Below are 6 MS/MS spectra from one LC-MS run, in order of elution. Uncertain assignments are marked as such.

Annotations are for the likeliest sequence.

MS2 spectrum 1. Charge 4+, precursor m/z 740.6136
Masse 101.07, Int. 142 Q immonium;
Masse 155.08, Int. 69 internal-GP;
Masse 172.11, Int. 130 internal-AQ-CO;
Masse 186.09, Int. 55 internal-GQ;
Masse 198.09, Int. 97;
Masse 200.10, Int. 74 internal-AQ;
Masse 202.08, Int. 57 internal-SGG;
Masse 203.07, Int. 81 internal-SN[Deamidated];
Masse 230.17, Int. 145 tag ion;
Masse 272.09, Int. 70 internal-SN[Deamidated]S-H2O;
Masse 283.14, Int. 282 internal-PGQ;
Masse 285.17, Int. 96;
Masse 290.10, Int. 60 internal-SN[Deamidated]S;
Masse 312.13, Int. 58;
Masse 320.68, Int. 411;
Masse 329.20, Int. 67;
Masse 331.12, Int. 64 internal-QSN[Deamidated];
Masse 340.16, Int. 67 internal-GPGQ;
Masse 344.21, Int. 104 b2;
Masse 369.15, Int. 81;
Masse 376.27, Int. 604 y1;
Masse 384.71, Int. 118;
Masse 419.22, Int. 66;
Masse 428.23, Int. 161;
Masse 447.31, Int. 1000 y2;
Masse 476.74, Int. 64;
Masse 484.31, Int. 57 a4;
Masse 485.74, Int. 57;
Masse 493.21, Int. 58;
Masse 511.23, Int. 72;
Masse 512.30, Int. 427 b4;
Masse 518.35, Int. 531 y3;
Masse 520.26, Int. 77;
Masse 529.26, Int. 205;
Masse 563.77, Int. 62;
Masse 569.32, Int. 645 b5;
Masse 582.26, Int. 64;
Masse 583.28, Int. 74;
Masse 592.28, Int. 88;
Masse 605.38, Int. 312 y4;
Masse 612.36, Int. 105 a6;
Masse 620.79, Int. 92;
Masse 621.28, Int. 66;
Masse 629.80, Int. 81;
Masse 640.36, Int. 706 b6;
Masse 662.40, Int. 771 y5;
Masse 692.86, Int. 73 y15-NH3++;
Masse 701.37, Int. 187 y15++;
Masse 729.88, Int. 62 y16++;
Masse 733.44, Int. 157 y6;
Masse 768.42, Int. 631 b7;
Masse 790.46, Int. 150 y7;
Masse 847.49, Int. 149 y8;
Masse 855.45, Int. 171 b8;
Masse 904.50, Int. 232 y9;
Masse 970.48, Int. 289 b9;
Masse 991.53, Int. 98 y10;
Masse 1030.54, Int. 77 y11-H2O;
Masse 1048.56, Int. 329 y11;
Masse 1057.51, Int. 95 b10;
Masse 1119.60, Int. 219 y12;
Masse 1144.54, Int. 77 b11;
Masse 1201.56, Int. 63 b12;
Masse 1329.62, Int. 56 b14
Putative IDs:
  [TMT6plex]-GGPAGAQSN[Deamidated]SSGGAGGGGPGQAGSGGGAGSAAK[TMT6plex] isolated at M+1 [good]
PTMs: a TMT 6/10/11-plex tag on the N-terminus, deamidation on N9 and a TMT 6/10/11-plex tag on K33
Elemental formula: C112[13C]8H194N38[15N]2O47

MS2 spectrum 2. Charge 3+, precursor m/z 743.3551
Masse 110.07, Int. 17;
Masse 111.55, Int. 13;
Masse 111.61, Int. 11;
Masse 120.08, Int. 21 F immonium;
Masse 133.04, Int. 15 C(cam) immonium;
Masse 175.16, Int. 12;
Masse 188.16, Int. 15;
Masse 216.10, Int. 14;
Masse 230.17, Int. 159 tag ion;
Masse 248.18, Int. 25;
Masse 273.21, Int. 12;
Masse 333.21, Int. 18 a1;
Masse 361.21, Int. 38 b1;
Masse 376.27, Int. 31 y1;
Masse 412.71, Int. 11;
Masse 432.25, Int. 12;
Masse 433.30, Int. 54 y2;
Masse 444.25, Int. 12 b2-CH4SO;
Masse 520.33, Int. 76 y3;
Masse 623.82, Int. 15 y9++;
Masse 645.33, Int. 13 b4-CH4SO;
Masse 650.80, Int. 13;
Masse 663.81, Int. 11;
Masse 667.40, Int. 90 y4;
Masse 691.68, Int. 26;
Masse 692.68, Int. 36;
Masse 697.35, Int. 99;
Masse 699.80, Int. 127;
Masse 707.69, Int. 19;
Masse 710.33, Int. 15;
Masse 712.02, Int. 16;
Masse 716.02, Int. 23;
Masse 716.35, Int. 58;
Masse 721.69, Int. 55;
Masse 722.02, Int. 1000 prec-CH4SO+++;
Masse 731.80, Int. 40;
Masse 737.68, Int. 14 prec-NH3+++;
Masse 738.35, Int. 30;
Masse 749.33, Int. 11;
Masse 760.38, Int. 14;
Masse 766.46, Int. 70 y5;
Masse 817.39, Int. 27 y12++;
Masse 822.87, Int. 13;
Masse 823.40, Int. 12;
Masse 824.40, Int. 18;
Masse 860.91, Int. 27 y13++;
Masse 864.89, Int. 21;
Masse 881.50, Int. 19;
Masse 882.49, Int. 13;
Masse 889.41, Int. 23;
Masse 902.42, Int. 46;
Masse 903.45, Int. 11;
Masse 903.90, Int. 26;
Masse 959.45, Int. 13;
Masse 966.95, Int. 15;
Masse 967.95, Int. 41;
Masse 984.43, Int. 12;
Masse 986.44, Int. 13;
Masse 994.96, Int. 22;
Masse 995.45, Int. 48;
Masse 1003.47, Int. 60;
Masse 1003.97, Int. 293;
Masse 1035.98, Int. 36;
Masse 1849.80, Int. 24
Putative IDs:
  [TMT6plex]-MM[Oxidation]SNLC[Carbamidomethyl]SQQDVFSGK[TMT6plex] and a sodium ion in place of a proton (+21.982 Da), position not fixed by the fragments [fair]
  [TMT6plex]-M[Oxidation]MSNLC[Carbamidomethyl]SQQDVFSGK[TMT6plex] + a sodium ion in place of a proton (+21.982 Da) (site open) [speculative]

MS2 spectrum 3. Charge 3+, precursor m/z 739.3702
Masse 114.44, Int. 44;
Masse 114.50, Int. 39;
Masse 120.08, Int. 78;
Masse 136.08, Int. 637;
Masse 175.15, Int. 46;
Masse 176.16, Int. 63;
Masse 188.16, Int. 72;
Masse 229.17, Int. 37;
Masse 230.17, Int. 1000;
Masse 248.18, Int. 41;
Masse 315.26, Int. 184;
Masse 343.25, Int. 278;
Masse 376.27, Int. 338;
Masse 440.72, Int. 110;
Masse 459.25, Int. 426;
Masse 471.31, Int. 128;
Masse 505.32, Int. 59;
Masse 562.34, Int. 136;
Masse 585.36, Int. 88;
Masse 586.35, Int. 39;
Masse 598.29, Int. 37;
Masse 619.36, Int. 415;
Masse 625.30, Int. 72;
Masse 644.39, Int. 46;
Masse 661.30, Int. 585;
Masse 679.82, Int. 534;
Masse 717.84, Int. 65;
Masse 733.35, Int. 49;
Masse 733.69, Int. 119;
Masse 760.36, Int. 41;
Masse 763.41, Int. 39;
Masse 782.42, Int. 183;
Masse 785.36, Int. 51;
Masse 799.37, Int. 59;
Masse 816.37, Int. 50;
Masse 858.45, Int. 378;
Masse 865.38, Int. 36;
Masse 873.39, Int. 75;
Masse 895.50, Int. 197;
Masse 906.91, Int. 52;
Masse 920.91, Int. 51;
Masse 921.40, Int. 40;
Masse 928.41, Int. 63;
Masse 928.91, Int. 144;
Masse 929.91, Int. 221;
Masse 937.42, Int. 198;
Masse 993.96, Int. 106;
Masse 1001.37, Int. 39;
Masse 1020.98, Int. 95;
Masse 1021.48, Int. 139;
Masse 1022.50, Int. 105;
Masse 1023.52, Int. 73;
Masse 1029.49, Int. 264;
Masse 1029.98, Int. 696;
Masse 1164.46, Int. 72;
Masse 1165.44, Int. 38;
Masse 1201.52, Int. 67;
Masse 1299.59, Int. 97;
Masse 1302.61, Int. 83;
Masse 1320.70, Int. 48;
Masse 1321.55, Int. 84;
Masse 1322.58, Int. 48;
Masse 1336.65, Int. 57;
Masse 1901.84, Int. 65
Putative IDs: no reliable match

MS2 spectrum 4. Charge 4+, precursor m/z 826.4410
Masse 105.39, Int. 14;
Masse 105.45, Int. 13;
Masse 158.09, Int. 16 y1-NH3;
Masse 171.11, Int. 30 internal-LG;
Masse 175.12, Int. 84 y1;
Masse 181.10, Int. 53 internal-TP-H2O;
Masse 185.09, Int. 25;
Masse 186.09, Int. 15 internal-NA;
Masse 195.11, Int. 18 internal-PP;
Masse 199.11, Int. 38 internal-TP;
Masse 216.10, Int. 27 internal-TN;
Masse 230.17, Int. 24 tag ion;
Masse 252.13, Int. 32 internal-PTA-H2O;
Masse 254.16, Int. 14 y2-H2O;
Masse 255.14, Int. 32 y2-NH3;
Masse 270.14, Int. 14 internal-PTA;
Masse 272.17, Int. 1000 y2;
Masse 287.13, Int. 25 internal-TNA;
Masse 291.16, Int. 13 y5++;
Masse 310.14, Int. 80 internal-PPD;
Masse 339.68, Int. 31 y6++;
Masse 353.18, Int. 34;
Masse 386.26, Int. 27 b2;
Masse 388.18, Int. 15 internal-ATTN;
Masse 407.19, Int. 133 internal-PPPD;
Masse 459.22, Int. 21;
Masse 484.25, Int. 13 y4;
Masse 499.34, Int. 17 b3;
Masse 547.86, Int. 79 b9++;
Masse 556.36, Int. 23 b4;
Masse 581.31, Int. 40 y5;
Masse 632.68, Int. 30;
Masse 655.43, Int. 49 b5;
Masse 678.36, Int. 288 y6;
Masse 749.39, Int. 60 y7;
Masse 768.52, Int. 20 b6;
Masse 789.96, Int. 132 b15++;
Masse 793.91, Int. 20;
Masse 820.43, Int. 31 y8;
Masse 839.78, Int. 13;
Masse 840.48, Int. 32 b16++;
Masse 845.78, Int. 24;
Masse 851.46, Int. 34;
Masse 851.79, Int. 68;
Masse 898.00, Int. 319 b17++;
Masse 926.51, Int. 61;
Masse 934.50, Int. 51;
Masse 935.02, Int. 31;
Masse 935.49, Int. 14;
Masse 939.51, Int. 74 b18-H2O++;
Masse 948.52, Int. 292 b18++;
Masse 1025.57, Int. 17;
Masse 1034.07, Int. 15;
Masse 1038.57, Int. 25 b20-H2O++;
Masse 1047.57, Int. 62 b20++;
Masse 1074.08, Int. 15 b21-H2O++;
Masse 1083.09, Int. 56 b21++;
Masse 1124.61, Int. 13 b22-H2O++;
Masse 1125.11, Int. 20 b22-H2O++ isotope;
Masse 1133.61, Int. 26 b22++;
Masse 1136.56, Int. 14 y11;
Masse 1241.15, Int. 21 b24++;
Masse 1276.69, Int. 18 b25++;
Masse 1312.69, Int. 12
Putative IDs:
  [TMT6plex]-GVLGVLGLRPGGGTDTDTPTATTNAAPPPDPR isolated at M+2 [firm]
PTMs: a TMT 6/10/11-plex tag on the N-terminus
Elemental formula: C139[13C]4H235N40[15N]O48
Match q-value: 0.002

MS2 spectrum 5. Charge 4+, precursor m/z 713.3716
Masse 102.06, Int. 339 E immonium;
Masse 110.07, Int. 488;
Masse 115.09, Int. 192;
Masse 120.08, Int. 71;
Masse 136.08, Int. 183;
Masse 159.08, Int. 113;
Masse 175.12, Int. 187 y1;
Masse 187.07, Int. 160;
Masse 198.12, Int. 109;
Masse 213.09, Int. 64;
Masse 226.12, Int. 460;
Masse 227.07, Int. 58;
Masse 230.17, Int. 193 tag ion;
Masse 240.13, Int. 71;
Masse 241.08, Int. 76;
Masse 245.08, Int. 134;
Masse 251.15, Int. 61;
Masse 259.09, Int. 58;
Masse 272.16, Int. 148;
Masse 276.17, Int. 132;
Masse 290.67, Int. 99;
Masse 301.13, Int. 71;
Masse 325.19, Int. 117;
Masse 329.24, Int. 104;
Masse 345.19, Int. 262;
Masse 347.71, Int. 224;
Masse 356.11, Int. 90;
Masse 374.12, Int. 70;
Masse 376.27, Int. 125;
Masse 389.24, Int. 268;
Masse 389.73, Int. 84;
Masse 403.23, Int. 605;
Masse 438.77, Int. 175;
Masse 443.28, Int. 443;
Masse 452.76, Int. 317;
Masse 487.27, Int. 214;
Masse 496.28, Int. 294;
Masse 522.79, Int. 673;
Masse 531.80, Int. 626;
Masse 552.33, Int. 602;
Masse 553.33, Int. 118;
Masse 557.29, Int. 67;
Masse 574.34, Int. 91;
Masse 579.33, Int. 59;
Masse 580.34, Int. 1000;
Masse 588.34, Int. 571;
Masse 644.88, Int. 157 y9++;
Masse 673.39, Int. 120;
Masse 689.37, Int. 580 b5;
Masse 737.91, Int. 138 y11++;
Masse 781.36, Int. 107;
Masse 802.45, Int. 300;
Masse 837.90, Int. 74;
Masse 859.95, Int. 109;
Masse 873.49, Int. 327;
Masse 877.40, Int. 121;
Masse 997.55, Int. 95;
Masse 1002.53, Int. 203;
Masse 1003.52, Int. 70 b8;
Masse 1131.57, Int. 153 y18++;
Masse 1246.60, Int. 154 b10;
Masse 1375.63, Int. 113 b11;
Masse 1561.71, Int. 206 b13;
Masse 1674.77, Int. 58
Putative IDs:
  [TMT6plex]-SVDGTQVSENEDAAVSDVERK[TMT6plex]R isolated at M+1 [fair]

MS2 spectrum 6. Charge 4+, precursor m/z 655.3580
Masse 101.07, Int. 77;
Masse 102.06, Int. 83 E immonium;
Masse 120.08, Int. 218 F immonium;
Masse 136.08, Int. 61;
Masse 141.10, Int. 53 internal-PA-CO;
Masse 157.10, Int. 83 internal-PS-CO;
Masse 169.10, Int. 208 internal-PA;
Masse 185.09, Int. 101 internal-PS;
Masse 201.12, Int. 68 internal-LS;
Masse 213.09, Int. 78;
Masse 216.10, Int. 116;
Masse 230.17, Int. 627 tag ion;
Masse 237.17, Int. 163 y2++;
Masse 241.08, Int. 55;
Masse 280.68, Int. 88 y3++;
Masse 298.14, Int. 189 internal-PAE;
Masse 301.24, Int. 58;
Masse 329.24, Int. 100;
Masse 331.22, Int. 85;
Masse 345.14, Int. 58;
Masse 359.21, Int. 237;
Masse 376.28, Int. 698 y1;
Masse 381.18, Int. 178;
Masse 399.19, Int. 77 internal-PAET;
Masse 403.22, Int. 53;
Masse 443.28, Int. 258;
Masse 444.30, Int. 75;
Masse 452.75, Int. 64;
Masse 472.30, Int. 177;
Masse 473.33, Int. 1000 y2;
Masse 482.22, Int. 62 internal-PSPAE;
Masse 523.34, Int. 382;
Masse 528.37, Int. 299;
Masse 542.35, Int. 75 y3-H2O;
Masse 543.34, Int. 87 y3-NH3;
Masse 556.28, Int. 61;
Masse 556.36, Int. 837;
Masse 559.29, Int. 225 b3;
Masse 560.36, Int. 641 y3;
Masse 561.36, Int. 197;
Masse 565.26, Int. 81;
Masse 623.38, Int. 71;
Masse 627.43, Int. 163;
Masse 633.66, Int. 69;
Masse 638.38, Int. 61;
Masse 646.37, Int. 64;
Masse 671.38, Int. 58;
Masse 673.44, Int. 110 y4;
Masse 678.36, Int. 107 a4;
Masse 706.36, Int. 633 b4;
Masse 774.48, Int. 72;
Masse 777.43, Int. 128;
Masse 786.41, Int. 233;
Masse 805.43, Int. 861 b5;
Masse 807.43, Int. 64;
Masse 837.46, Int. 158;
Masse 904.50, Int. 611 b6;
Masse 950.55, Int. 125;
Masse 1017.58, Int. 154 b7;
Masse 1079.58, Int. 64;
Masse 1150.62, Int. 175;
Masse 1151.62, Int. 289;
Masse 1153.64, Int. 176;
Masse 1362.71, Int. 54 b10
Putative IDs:
  [TMT6plex]-AEEFVVLSQ[Deamidated]EPSPAETISPK[TMT6plex] isolated at M+1 [fair]
  [TMT6plex]-AEEFVVLSQEPSPAETISPK[TMT6plex] isolated at M+2 [speculative]

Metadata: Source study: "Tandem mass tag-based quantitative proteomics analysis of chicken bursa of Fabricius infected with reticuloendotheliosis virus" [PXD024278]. The specimen is from Gallus gallus. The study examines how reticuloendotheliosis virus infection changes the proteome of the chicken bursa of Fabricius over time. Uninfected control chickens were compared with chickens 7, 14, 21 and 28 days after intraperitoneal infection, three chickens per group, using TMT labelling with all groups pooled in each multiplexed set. Experimental condition: strain: specific-pathogen-free chicken; material: bursa of Fabricius; fraction: 8. Peptides were generated by digestion with trypsin. Spectra were recorded on Q Exactive Plus using HCD fragmentation.